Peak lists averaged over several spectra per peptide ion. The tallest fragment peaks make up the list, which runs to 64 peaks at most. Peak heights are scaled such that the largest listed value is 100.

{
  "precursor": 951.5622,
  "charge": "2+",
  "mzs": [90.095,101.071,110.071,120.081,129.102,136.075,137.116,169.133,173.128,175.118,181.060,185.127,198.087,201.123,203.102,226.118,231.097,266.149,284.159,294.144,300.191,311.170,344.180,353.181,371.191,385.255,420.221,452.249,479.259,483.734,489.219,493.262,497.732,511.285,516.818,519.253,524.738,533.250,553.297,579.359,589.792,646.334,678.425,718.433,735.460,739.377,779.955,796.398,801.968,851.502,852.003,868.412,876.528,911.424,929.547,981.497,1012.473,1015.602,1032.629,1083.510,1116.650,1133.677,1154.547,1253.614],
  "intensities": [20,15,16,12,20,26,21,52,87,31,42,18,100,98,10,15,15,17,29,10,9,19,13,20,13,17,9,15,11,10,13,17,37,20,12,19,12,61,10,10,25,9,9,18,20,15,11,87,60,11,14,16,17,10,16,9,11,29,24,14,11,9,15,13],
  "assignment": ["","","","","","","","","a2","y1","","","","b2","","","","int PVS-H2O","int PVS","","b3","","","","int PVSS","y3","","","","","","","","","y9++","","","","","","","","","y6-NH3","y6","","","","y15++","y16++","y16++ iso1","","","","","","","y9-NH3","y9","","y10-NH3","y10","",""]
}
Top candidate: TVVPVSSVTPVTPPRPLR, probability 0.90
Mods: none
Explained intensity: 35%
Backbone bonds with an ion: 7 of 17
Species: Escherichia coli

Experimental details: Sample organism: Escherichia coli. Spectra were acquired by HCD fragmentation.